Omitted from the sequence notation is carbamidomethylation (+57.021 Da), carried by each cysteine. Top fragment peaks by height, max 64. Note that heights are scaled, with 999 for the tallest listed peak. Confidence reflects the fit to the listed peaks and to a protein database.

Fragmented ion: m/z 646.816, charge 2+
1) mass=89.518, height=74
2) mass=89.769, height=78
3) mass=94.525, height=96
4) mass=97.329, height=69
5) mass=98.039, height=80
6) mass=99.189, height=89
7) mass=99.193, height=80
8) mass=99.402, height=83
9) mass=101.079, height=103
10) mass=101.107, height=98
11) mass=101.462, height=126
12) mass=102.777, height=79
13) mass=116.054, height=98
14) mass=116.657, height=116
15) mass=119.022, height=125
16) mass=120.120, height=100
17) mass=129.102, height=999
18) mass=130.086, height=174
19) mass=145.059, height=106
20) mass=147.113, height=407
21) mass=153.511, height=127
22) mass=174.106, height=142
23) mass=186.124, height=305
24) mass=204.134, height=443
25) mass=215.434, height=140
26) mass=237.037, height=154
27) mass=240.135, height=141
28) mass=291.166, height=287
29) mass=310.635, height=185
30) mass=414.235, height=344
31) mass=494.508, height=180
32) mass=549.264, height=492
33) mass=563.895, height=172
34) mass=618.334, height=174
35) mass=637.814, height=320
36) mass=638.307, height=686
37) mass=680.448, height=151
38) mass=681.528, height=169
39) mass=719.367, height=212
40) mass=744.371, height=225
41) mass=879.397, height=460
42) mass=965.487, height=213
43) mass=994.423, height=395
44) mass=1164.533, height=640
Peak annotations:
a1 101.107
y1-H2O 129.102
y1-NH3 130.086
internal SG 145.059
y1 147.113
b2 186.124
y2 204.134
y3 291.166
b4 414.235
y6 549.264
p-H2O²⁺ 637.814
p-NH3²⁺ 638.307
y8 719.367
b7 744.371
y9 879.397
y10 994.423
y12 1164.533
First choice: KGLDCGISGNSGK
Posterior probability: 99%
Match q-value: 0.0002
Order not fixed by the main ion series: G6-I7, S8-N10

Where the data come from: This one is from Prevotella intermedia ATCC 25611 = DSM 20706. Recorded for this sample: strain: ATCC 25611. The digestion used trypsin. The mass spectrometer was Orbitrap Fusion Lumos.